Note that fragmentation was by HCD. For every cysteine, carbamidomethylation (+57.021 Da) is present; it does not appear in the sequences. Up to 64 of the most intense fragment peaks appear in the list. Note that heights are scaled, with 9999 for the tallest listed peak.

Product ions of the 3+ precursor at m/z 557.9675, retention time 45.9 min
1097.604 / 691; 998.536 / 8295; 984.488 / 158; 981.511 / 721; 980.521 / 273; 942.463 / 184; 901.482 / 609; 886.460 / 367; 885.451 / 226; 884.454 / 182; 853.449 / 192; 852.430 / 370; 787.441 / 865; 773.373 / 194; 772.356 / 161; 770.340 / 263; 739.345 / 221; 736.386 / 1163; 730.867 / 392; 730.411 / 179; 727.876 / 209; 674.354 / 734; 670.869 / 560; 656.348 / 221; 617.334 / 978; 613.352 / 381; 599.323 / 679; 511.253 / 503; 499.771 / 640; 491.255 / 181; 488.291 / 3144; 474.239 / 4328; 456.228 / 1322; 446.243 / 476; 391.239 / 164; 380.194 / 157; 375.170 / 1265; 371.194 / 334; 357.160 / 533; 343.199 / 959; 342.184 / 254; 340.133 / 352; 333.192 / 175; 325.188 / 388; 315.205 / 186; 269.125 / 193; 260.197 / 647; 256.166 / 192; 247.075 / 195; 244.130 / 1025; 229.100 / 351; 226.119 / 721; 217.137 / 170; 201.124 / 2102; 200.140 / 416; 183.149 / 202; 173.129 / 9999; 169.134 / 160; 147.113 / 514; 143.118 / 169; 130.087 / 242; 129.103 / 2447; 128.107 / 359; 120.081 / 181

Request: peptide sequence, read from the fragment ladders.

The precursor m/z of 557.9675 at charge 3+ translates to a neutral mass of 1670.881 Da.

y ladder, starting at 19.018 for water plus a proton, read from the C-terminus:
y1 147.113: +128.095 = K
y2 260.197: +113.084 = L/I
y3 391.239: +131.042 = M
y4 488.291: +97.052 = P
y5 617.334: +129.043 = E
y6 730.411: +113.077 = L/I
y7 787.441: +57.030 = G
y8 901.482: +114.041 = N
y9 998.536: +97.054 = P
y10 1097.604: +99.068 = V
Last y -> MH+ (whole peptide): 574.28 = unidentified residues

Beginning at a proton (1.007), read the b ions from the N-terminus:
b2 201.124: +200.117 = tentatively L/I + S, or T + V, order unknown
b ion 674.354: +473.230 = unidentified residues
b ion 885.451: +211.097 = tentatively N + P, order unknown

From b 201.124, y 1097.604 and the neutral mass: 374.17 = unidentified residues

These singly charged ions give only part of the sequence: <200.117><374.17>VPNGLEPMLK. Mass does not tell L from I, so L stands for either.

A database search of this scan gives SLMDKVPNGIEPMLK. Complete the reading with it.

- SL: calculated 200.116, observed 200.117
- MDK: calculated 374.162, observed 374.17
Total: 1670.874 Da calculated, 1670.881 Da from the precursor.

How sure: very strong
Assignments: 173.129 a2 | 998.536 y9 | 474.239 int MDKV | 488.291 y4 | 129.103 y1-H2O | 201.124 b2 | 375.170 int MDK | 736.386 y13 2+ | 244.130 int DK | 617.334 y5 | 343.199 int DKV | 787.441 y7 | 674.354 b6 | 981.511 y9-NH3 | 1097.604 y10 | 599.323 y5-H2O | 260.197 y2 | 499.771 y9 2+ | 901.482 y8 | 670.869 y12 2+ | 147.113 y1 | 511.253 int PNGIE | 613.352 y11 2+ | 229.100 int PM | 980.521 y9-H2O | 342.184 int PML | 130.087 y1-NH3 | 885.451 b8 | 656.348 b6-H2O | 727.876 y13-NH3 2+ | 247.075 int MD | 269.125 int PNG | 884.454 y8-NH3 | 491.255 y9-NH3 2+ | 730.411 y6 | 391.239 y3